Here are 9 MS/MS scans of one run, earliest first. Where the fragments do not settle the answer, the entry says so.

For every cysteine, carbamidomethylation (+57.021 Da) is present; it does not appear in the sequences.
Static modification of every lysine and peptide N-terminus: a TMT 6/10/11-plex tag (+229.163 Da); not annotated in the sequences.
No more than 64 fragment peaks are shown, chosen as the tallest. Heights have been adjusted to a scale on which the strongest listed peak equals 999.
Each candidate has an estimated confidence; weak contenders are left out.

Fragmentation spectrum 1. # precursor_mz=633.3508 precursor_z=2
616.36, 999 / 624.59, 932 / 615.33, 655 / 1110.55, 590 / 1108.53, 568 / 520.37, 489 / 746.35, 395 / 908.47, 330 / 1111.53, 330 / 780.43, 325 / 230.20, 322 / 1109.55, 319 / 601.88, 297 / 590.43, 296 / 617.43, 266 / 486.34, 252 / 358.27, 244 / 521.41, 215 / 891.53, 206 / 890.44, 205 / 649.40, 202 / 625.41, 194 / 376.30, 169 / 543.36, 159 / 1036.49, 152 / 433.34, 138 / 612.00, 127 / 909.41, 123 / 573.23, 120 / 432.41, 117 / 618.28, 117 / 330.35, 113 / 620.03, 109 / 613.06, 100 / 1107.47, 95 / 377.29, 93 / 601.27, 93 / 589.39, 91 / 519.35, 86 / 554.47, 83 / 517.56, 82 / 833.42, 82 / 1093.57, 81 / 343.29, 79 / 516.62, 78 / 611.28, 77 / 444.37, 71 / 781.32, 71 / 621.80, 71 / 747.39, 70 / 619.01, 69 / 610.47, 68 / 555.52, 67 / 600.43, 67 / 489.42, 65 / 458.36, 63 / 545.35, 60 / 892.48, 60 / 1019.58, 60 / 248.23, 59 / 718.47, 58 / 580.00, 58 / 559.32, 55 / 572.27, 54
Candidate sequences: {"QQMESGK": "99%"}
Share of listed intensity explained: 38%
Species: Homo sapiens
Identified fragments:
mz,ion
624.59,parent-H2O++
520.37,y3
746.35,b4
908.47,y6
780.43,y5
486.34,b2
358.27,b1
521.41,y3 13C
890.44,b6
649.40,y4
376.30,y1
433.34,y2
909.41,y6 13C
330.35,a1
589.39,a3
833.42,b5
781.32,y5 13C
747.39,b4 13C
600.43,b3-NH3
458.36,a2
718.47,a4

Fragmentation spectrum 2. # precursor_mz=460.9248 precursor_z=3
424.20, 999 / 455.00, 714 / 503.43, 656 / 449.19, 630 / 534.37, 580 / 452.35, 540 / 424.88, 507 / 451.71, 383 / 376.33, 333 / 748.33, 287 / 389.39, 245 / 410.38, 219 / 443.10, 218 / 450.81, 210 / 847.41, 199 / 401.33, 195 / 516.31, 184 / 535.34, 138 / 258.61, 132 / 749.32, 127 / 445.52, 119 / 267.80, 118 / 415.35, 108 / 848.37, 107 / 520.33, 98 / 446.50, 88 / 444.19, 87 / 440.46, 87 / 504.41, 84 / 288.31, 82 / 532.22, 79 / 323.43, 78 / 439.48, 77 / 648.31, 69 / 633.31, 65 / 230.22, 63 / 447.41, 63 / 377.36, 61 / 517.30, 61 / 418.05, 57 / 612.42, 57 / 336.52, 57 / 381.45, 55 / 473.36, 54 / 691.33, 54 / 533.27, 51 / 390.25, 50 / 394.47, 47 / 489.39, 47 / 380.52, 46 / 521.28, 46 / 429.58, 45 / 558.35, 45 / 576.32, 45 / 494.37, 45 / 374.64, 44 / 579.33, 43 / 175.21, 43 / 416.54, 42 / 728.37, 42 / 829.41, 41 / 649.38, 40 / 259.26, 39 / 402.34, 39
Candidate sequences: {"CENLTTGK": "90%"}
Share of listed intensity explained: 46%
Species: Homo sapiens
Identified fragments:
mz,ion
424.20,b5++
455.00,parent-H2O+++
503.43,b7++
534.37,y3
376.33,y1
748.33,y5
847.41,b5
516.31,y3-H2O
535.34,y3 13C
749.32,y5 13C
267.80,y3++
415.35,y2-H2O or b5-H2O++
848.37,b5 13C
633.31,b3
377.36,y1 13C
728.37,b4-H2O

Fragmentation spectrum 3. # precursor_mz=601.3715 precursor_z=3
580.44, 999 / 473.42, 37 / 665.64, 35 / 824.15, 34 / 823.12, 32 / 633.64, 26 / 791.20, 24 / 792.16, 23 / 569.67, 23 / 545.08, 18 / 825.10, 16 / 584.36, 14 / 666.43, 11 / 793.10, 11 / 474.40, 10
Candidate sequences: {"AM[+15.9949]KPWIQPK": "90%"}
Share of listed intensity explained: 6%
Species: Bos taurus
Identified fragments:
mz,ion
473.42,y2
665.64,b7++
474.40,y2 13C

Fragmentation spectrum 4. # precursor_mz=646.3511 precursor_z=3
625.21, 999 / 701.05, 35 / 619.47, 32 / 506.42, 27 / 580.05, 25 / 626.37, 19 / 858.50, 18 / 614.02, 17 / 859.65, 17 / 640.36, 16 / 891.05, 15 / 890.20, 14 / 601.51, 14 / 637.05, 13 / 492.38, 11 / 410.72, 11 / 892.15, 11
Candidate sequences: {"KNFYFLEM[+15.9949]NTR": "90%"}
Share of listed intensity explained: 7%
Species: Homo sapiens
Identified fragments:
mz,ion
701.05,b7++
506.42,b4++
580.05,b5++

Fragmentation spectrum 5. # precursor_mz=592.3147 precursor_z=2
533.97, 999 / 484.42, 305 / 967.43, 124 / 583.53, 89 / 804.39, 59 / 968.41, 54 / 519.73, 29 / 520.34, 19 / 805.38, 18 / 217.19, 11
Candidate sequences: {"ADPYQYVV": "90%"}
Share of listed intensity explained: 21%
Species: Homo sapiens
Identified fragments:
mz,ion
967.43,b6
583.53,parent-H2O++
804.39,b5
968.41,b6 13C
805.38,b5 13C
217.19,y2

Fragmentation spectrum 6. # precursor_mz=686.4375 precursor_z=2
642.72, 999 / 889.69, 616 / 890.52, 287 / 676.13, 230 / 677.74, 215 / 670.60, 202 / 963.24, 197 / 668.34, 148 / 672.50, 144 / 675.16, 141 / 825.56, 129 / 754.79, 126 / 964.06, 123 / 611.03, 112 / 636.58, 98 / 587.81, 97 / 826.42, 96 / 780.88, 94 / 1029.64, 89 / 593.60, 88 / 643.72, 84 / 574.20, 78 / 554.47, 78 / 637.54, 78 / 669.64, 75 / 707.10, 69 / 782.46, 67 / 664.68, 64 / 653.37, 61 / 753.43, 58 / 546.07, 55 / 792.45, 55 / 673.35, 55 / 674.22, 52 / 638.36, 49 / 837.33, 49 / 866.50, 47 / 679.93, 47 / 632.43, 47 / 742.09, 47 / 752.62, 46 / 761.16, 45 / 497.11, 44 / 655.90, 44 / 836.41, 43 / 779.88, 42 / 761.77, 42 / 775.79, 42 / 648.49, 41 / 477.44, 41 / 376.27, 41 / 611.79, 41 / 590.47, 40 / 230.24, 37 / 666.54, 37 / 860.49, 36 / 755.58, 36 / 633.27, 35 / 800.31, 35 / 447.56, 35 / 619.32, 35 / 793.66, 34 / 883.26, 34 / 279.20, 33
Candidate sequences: {"IYLYLTK": "80%"}
Identified fragments:
mz,ion
677.74,parent-H2O++
1029.64,y6
782.46,b4
753.43,y4
866.50,y5
477.44,y2
376.27,y1
590.47,y3
619.32,b3

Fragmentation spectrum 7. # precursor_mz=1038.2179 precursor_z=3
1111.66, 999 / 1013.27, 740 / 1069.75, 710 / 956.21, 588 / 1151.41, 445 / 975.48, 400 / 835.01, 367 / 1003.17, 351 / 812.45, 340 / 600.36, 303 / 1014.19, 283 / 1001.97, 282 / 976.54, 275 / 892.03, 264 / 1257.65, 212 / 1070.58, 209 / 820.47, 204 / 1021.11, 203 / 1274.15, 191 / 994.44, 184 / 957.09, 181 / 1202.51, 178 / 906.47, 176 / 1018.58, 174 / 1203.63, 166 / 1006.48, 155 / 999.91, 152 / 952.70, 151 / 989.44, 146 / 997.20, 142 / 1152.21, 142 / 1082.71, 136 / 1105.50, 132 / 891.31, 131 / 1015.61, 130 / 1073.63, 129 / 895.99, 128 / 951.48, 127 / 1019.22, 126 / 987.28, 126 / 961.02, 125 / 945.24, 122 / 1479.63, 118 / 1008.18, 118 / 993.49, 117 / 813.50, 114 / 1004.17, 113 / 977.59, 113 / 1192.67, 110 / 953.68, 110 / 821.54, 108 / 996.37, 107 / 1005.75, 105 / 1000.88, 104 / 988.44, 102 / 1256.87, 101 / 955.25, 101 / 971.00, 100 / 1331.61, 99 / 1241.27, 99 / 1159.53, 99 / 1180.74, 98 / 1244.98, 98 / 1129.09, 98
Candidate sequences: {"LQCKPFSWYLENIYPDSQIPR": "99%"}
Share of listed intensity explained: 36%
Species: Homo sapiens
Identified fragments:
mz,ion
1013.27,b12++
1069.75,b13++
956.21,b11++
1151.41,b14++
975.48,y8
835.01,b9++
812.45,y7
600.36,y5
976.54,y8 13C
1202.51,y10
1203.63,y10 13C
813.50,y7 13C
1331.61,y11

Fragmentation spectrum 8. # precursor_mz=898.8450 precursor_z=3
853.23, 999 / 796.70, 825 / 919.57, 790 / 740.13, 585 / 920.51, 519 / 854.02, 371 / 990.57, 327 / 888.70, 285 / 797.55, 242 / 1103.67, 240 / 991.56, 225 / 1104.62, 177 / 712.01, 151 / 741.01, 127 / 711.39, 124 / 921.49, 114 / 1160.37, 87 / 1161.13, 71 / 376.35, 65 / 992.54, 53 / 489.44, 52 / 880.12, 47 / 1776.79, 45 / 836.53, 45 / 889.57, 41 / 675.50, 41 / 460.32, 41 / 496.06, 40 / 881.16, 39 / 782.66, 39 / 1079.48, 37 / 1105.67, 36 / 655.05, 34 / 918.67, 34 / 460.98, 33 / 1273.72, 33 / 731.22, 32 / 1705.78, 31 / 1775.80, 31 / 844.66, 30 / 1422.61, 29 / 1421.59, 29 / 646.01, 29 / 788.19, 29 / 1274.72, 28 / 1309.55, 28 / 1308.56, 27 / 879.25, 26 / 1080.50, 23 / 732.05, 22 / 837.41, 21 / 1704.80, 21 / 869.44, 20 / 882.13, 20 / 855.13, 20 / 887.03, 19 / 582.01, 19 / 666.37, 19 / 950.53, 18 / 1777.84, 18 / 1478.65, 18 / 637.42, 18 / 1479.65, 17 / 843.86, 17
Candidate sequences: {"YCIGLNETQLGIIAPFWLK": "99%"}
Share of listed intensity explained: 75%
Species: Homo sapiens
Identified fragments:
mz,ion
853.23,b13++
796.70,b12++
919.57,y5
740.13,b11++
920.51,y5 13C
990.57,y6
888.70,b14++
1103.67,y7
991.56,y6 13C
1104.62,y7 13C
711.39,b10++
1160.37,b18++
376.35,y1
489.44,y2
836.53,b5
675.50,y3
460.32,y5++
496.06,y6++
1079.48,b7
655.05,b9++
1273.72,y9
646.01,b9-H2O++
1274.72,y9 13C
1309.55,b9 13C
1308.56,b9
1080.50,b7 13C
837.41,b5 13C
666.37,b3
950.53,b6

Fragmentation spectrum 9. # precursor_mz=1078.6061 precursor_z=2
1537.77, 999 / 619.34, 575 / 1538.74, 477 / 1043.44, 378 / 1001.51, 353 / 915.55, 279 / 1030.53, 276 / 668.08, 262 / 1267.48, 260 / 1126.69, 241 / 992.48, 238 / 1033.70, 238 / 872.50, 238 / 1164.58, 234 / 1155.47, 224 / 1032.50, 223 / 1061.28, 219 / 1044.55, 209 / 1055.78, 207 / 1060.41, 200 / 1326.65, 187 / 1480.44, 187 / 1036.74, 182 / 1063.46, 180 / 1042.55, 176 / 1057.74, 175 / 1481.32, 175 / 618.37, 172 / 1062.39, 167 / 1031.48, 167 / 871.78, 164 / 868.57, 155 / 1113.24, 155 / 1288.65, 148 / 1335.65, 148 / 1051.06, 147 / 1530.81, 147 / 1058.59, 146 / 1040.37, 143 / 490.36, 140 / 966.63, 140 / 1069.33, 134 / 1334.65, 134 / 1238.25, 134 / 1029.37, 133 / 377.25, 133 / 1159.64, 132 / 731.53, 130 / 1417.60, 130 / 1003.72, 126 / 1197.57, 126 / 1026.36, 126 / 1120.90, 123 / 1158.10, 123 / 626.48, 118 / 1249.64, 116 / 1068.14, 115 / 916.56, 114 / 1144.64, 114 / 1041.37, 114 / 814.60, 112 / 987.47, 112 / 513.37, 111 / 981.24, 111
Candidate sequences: {"FLEPYIYPLVSPFVSR": "90%"}
Share of listed intensity explained: 27%
Species: Homo sapiens
Identified fragments:
mz,ion
1537.77,y13
619.34,b3
1538.74,y13 13C
1001.51,y9
992.48,b6
1164.58,y10
1155.47,b7
490.36,b2
377.25,b1

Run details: The biological material was derived from Homo sapiens. Digestion enzyme: trypsin. Dissociation method: CID. Expect fragment mass errors of up to 0.5 m/z.